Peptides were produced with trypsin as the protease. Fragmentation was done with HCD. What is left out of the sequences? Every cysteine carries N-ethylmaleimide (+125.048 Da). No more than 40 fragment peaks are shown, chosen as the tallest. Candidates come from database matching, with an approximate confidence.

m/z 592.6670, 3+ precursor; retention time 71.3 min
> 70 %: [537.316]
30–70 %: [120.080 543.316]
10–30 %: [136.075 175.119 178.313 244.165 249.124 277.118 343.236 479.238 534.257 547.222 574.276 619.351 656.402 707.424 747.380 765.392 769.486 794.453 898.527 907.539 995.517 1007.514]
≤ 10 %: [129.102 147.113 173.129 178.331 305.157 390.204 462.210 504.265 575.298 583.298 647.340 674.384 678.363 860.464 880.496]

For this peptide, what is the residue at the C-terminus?
K (lysine).

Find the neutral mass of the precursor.
With 1.00728 as the proton mass, (m/z − 1.00728) × 3 = 1774.979 Da.

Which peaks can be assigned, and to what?
y1 = 147.11, y2 = 244.17, y5 = 543.32, y6 = 656.40, y7 = 769.49, y8 = 898.53, b6 = 678.36, b7 = 765.39, b9 = 1007.51, b9^2 = 504.27, y1-H2O = 129.10, b7-H2O = 747.38, b8-H2O = 860.46

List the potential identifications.
LVHAEQSIEILGELPK
Match confidence: 99%

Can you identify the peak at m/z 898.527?
The annotation at m/z 898.527 is y8, which stands for the last 8 residues (EILGELPK), charge 1+.

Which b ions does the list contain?
b6, b7 and b9.

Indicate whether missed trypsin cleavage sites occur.
It has none.

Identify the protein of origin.
Peroxisomal dehydratase (Rt10032_c12g4835, A0A511KKA7, Rhodotorula toruloides), residues 117 to 132; number of other genes with the same peptide: 2.